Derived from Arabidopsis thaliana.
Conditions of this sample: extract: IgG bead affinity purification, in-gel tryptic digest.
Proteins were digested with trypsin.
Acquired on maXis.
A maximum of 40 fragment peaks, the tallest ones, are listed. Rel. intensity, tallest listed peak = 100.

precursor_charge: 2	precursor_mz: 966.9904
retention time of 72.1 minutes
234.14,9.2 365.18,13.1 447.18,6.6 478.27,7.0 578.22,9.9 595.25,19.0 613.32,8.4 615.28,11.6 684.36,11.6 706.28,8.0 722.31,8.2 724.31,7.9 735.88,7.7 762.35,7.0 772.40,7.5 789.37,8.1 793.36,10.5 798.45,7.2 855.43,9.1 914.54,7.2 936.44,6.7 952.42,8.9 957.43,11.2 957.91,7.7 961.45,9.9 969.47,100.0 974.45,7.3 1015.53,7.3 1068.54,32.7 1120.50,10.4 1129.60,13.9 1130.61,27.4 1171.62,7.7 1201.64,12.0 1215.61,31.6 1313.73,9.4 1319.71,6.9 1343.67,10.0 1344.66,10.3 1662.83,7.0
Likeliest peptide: (+26.02)-MIGTDAFQETPIVEVTR
Chance of being right: 0.40
Alternative assignments: none found
Neutral mass: 1931.966 Da
Peak labels:
234.14,9.2[none] 365.18,13.1[none] 447.18,6.6[none] 478.27,7.0[none] 578.22,9.9[none] 595.25,19.0[none] 613.32,8.4[none] 615.28,11.6[b6] 684.36,11.6[none] 706.28,8.0[none] 722.31,8.2[none] 724.31,7.9[none] 735.88,7.7[none] 762.35,7.0[b7] 772.40,7.5[none] 789.37,8.1[none] 793.36,10.5[none] 798.45,7.2[none] 855.43,9.1[none] 914.54,7.2[y8] 936.44,6.7[none] 952.42,8.9[none] 957.43,11.2[none] 957.91,7.7[none] 961.45,9.9[none] 969.47,100.0[none] 974.45,7.3[none] 1015.53,7.3[none] 1068.54,32.7[none] 1120.50,10.4[b10] 1129.60,13.9[none] 1130.61,27.4[none] 1171.62,7.7[y10] 1201.64,12.0[none] 1215.61,31.6[none] 1313.73,9.4[none] 1319.71,6.9[none] 1343.67,10.0[none] 1344.66,10.3[none] 1662.83,7.0[y15]